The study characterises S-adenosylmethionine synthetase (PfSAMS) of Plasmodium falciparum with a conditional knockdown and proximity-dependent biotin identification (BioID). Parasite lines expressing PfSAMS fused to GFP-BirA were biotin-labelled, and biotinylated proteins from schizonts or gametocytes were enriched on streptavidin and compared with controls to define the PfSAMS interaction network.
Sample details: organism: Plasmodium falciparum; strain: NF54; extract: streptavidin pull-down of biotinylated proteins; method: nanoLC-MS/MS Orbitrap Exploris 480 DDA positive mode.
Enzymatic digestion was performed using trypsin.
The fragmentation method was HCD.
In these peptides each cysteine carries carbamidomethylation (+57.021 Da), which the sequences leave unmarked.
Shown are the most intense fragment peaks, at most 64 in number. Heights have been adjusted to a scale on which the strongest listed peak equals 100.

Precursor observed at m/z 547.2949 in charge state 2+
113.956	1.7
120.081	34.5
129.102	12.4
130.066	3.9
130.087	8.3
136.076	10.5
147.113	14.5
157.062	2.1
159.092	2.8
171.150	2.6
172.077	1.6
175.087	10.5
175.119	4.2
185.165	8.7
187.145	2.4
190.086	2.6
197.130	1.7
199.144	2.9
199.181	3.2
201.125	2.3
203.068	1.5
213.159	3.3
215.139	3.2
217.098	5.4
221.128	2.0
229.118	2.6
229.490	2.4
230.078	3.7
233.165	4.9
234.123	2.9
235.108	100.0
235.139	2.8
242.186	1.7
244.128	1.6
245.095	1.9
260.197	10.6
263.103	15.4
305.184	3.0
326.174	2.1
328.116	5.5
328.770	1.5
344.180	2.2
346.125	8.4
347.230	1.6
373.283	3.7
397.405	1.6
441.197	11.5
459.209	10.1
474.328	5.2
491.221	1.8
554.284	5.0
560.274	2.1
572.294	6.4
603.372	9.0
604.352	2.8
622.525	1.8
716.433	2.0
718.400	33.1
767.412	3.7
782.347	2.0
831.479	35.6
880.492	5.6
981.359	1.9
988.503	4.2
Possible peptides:
#1 DFLDETLIK (0.99)
Chemical formula: C50H80N10O17 | Theoretical neutral mass: 1092.5703 Da | Mass error: +4.5 ppm | Explained intensity: 69% | Bond coverage: 7 of 8 | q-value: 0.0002
Explained peaks:
* 147.113 = y1
* 260.197 = y2
* 373.283 = y3
* 474.328 = y4
* 603.372 = y5
* 718.400 = y6
* 831.479 = y7
* 263.103 = b2
* 129.102 = y1-H2O
* 130.087 = y1-NH3
* 242.186 = y2-H2O
* 245.095 = b2-H2O
* 235.108 = a2
* 187.145 = TL-CO internal
* 197.130 = TL-H2O internal
* 201.125 = LD-CO internal
* 215.139 = TL internal
* 229.118 = LD internal
* 326.174 = ETL-H2O internal
* 328.116 = DET-H2O internal
* 344.180 = ETL internal
* 346.125 = DET internal
* 459.209 = LDET internal
* 120.081 = immonium F